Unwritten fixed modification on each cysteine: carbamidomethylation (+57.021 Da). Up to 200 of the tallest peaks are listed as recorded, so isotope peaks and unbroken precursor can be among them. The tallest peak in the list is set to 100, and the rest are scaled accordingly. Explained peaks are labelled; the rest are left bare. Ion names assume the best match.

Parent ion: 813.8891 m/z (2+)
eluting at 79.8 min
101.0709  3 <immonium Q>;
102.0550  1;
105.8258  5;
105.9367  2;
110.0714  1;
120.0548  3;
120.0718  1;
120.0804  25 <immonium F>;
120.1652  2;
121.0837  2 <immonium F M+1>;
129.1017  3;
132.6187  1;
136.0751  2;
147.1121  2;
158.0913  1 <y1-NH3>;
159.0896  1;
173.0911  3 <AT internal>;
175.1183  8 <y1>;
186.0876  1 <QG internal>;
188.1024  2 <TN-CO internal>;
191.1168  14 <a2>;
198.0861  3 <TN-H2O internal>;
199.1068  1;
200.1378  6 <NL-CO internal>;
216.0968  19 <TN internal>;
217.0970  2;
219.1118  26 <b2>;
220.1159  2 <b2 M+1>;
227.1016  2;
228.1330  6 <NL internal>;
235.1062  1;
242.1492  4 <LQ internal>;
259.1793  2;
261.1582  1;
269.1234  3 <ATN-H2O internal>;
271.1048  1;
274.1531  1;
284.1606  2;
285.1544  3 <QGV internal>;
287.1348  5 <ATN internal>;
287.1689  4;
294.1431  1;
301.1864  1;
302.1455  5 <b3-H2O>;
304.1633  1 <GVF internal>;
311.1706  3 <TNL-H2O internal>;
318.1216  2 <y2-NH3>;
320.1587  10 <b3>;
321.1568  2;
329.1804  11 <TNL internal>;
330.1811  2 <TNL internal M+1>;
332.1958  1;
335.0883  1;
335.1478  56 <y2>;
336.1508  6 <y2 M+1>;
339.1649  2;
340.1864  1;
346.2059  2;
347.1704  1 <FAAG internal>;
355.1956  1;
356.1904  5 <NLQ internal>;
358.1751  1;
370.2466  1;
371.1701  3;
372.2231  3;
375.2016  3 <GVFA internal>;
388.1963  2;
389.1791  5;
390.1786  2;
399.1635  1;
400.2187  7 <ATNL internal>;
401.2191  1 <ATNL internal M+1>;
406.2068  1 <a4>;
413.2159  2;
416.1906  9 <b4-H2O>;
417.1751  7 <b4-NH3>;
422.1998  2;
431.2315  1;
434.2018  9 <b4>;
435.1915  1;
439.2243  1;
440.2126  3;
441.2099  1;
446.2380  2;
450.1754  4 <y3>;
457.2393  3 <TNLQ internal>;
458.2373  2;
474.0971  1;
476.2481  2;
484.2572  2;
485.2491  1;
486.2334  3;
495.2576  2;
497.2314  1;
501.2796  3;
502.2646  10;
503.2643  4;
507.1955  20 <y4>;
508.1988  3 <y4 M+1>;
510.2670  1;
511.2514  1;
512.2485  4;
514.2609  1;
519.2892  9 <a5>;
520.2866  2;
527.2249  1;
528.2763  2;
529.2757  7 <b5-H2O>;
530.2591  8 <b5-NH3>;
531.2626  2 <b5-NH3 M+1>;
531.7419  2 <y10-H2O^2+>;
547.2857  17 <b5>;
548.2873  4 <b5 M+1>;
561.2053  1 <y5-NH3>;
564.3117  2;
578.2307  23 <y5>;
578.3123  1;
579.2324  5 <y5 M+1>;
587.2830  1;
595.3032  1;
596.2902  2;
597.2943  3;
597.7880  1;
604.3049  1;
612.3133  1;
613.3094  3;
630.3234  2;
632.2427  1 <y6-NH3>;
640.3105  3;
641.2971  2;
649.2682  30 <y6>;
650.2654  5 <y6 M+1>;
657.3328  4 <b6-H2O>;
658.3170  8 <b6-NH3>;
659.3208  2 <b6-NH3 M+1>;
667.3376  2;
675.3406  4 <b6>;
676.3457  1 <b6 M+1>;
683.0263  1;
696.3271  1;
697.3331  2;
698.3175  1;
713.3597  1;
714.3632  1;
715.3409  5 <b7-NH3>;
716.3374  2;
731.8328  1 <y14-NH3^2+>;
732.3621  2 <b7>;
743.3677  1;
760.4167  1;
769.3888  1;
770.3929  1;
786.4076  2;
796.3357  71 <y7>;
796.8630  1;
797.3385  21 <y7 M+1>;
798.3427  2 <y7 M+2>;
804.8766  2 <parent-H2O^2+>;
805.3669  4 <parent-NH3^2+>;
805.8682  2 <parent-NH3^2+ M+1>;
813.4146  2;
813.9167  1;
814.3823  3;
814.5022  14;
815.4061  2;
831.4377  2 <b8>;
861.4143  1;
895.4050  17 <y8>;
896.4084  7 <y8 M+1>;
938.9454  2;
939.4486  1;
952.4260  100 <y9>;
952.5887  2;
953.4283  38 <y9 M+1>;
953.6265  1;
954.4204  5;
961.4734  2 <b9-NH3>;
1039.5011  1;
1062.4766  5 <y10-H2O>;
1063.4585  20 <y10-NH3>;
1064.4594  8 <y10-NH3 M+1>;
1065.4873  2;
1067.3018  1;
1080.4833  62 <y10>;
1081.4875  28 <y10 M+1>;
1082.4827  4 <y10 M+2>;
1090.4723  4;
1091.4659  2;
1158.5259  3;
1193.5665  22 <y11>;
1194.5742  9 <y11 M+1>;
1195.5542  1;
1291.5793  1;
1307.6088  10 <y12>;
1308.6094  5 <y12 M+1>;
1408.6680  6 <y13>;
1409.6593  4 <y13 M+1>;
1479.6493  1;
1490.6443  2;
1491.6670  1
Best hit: FATNLQGVFAAGDCR
Conf.: 0.99
Chemical formula: C70H107N21O22S
Calculated monoisotopic mass: 1625.7620 Da
Precursor mass error: +1.0 ppm
Explained intensity: 80%
Precursor neutral mass: 1625.764 Da

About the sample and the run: Species of origin: Marchantia polymorpha. The study compares Marchantia polymorpha knock-down mutants of the FERONIA homolog (Mpfer-1) and the MARIS homolog (Mpmri-1) with wild-type Tak-1 and Tak-2 by transcriptomics and proteomics. It asks how these cell wall integrity components regulate defense and abscisic acid responses. Experimental condition: run type: fraction series; material: thallus with rhizoids; pooled conditions: Tak-1, Tak-2, Mpfer-1, Mpmri-1; extract: strong cation exchange fractionation; fraction: SCX fraction 8. Proteolytic enzyme: trypsin. Instrument: Q Exactive Plus; fragmentation: HCD.